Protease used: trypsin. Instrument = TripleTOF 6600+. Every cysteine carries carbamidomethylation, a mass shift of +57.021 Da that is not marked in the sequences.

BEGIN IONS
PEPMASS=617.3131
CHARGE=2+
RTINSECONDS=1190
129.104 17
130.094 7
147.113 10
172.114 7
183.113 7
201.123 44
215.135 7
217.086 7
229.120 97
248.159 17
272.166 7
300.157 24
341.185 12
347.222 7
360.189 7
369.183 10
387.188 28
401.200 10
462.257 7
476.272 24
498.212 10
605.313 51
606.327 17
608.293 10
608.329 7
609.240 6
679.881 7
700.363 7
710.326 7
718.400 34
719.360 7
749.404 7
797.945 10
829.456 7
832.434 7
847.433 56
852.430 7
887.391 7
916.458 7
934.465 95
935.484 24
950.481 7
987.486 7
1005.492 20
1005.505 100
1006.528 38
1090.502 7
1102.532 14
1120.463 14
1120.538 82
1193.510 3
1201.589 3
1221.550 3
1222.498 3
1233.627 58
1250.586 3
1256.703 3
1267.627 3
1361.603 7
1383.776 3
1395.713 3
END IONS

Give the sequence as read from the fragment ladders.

The uncharged mass of the precursor at m/z 617.3131 (2+) is 1232.612 Da.

y ladder from the C-terminus, baseline water + proton = 19.018:
y1 147.113: +128.095 = K
y2 248.159: +101.046 = T
y3 347.222: +99.063 = V
y4 476.272: +129.050 = E
y5 605.313: +129.041 = E
y6 718.400: +113.087 = L/I
y7 847.433: +129.033 = E
y8 934.465: +87.032 = S
y9 1005.505: +71.040 = A
y10 1120.538: +115.033 = D
Taking the last y ion from MH+ leaves 113.08 = L/I

b-ion series, N-terminus onward, starting at 1.007 (a proton):
b2 229.120: +228.113 = a gap, perhaps D + L/I, or E + V, or M + P
b3 300.157: +71.037 = A
b4 387.188: +87.031 = S
b? 887.391: +500.203 = a gap (residues unknown)
Step from the final b ion to the whole peptide (MH+ - H2O): 328.22 = a gap (residues unknown)

LDASEIEEVTK, calculated mass 1232.614 Da, is the peptide that was matched. These steps cannot tell L from I.

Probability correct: 99%
Fragment ions:
| m/z | ion |
|---|---|
| 147.113 | y1 +K |
| 248.159 | y2 +T |
| 347.222 | y3 +V |
| 476.272 | y4 +E |
| 605.313 | y5 +E |
| 718.400 | y6 +I |
| 847.433 | y7 +E |
| 934.465 | y8 +S |
| 1005.505 | y9 +A |
| 1120.538 | y10 +D |
| 229.120 | b2 +LD |
| 300.157 | b3 +A |
| 387.188 | b4 +S |
| 887.391 | b8 |
| 129.104 | y1-18 |
| 916.458 | y8-18 |
| 987.486 | y9-18 |
| 1102.532 | y10-18 |
| 369.183 | b4-18 |
| 498.212 | b5-18 |
| 201.123 | a2 |
| 272.166 | a3 |
| 1233.627 | precursor |
| 401.200 | internal ASEI |